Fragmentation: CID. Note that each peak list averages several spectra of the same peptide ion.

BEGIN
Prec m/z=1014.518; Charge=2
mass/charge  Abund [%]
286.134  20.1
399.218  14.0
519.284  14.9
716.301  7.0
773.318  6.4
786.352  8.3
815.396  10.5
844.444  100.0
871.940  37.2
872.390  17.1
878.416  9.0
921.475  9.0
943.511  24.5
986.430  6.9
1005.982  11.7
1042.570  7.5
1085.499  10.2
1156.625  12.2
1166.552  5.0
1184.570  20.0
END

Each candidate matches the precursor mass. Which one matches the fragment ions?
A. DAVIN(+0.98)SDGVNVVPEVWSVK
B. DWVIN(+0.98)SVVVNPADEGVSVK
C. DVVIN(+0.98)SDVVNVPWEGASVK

Final answer: A, DAVIN(+0.98)SDGVNVVPEVWSVK. In terms of matched b and y ions, the counts are 16 for A, 2 for B and 0 for C.

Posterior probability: 99%
Interpreted peaks: 286.134 (b3) | 399.218 (b4) | 519.284 (y4) | 716.301 (b7) | 773.318 (b8) | 815.396 (y15 2+) | 844.444 (y7) | 871.940 (y16 2+) | 872.390 (b9) | 921.475 (y17 2+) | 943.511 (y8) | 986.430 (b10) | 1005.982 (precursor-NH3 2+) | 1042.570 (y9) | 1085.499 (b11) | 1156.625 (y10) | 1166.552 (b12-H2O) | 1184.570 (b12)